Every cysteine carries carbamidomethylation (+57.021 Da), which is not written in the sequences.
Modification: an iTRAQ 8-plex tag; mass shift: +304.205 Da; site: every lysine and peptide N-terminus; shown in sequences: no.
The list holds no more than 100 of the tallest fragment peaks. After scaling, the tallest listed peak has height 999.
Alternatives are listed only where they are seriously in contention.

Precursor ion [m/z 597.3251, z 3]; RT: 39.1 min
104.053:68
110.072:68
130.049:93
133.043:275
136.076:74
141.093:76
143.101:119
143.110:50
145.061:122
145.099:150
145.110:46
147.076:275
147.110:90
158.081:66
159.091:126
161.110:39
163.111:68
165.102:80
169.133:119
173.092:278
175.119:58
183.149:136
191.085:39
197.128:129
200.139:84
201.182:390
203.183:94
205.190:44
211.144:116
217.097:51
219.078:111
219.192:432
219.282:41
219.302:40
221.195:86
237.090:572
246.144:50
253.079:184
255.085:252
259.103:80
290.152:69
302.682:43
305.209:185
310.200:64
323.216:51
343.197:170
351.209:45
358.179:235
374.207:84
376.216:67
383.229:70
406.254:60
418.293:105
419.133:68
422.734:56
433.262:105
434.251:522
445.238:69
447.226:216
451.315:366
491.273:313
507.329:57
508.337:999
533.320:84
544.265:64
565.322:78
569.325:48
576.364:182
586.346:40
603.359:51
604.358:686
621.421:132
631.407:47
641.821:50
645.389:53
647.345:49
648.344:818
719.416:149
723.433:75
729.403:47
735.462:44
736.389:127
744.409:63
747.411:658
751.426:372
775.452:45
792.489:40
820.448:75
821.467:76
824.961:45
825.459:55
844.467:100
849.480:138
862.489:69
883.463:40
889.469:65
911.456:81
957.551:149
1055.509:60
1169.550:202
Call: EGLFCSGNIGK
ID confidence: high, 99%
Alternative assignments: none close
Modified residues: only the fixed ones
Elemental formula: C64[13C]14H128N20[15N]2O23S
Monoisotopic mass: 1788.9654 Da
Matched intensity: 34%
Protein match: Phosphotransferase (B1N691)
Observed mass: 1788.953 Da
Ion assignments:
imm(C(cam)): 133.04
internal SGN: 259.10
cleaved tag: 305.21
a1: 406.25
internal CSGN: 419.13
b1: 434.25
y1: 451.32
b2: 491.27
y2: 508.34
a3: 576.36
b3-18: 586.35
b3: 604.36
y3: 621.42
a4: 723.43
y4: 735.46
b4: 751.43
y5-17: 775.45
y5: 792.49
y6-17: 862.49
a5: 883.46
b5: 911.46
b7: 1055.51
b8: 1169.55

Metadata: Source organism: Penaeus vannamei. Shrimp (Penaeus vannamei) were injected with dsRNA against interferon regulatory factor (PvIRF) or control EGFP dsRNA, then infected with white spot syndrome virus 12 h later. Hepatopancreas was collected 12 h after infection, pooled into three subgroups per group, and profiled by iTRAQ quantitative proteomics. Recorded for this sample: material: hepatopancreas; treatment: white spot syndrome virus infection; time: 12 h post infection. Digestion enzyme: trypsin. The experiment used Q Exactive HF as its mass spectrometer.